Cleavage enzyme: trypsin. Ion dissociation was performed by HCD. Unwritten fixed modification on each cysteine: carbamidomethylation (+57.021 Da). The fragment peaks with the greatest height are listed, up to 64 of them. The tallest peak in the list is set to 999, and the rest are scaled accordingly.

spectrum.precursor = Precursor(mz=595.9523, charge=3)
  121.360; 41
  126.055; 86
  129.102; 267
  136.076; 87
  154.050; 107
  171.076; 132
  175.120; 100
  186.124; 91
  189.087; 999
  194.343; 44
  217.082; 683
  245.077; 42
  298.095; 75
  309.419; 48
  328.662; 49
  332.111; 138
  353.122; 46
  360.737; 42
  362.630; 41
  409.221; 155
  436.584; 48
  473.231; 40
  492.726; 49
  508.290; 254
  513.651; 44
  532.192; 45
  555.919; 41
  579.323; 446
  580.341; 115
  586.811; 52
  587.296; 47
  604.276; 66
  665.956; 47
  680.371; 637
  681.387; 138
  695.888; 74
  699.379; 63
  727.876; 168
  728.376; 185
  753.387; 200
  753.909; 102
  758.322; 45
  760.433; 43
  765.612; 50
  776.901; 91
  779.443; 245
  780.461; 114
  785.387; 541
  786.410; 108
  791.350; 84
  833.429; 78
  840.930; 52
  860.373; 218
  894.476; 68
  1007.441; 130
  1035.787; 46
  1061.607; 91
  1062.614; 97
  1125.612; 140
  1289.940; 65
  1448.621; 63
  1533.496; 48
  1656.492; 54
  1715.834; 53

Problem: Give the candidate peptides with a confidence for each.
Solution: SEDGSGKGAAM(ox)VTAVAYR (very strong)

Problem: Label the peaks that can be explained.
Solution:
a2: 189.087
b2: 217.082
y6: 680.371
y16^2: 785.387
y5: 579.323
y4: 508.290
y7: 779.443
b10: 860.373
y16-CH4SO^2: 753.387
y15^2 13C: 728.376
y15^2: 727.876
y3: 409.221
b3: 332.111
y1: 175.120
internal-GK: 186.124
Y immonium: 136.076
b13^2: 604.276
internal-ED: 245.077

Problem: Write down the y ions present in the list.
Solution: y1, y3, y4, y5, y6, y7, y15 and y16.

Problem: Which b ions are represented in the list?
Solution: b2, b3, b10 and b13.

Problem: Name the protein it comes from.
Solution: Hexokinase-2 (HK2, P52789), residues 445 to 462.